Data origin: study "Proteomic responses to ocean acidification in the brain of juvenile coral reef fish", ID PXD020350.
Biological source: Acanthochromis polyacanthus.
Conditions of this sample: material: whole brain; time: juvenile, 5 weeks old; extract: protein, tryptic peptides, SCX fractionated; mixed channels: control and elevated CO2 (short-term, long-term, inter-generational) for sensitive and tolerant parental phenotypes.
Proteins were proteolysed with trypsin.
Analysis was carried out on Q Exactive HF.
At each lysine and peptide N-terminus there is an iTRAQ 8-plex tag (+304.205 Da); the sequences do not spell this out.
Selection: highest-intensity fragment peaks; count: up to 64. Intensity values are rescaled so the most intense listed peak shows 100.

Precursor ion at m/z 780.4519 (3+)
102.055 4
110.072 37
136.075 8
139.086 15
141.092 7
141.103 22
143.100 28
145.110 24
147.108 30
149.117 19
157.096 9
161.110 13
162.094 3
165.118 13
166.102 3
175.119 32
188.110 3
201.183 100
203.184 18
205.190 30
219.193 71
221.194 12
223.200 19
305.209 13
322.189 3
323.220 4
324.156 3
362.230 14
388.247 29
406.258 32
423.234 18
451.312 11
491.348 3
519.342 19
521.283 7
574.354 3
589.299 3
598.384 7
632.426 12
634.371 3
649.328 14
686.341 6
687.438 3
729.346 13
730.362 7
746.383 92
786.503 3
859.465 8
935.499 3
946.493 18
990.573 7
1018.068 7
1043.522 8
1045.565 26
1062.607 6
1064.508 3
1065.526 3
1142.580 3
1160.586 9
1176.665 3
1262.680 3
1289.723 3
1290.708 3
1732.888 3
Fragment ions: 175.119 -> y1+ | 322.189 -> y2+ | 423.234 -> y3+ | 649.328 -> y5+ | 746.383 -> y6+ | 859.465 -> y7+ | 946.493 -> y8+ | 1045.565 -> y9+ | 1160.586 -> y10+ | 406.258 -> b1+ | 519.342 -> b2+ | 632.426 -> b3+ | 729.346 -> y6-NH3+ | 1142.580 -> y10-H2O+ | 491.348 -> a2+ | 324.156 -> internal-PPE | 102.055 -> E immonium | 305.209 -> cleaved tag
Call: TLIDKDVSIPPETFR
ID confidence: 0.99
Other contenders: none
Modified residues: only the fixed ones
Molecular formula: C92[13C]14H175N25[15N]2O31
Error: -0.8 ppm
Share of listed intensity explained: 34%
Backbone bonds with an ion: 12 of 14
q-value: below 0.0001
Precursor neutral mass: 2338.334 Da
Residues the ladder does not order: D4-K5, P11-E12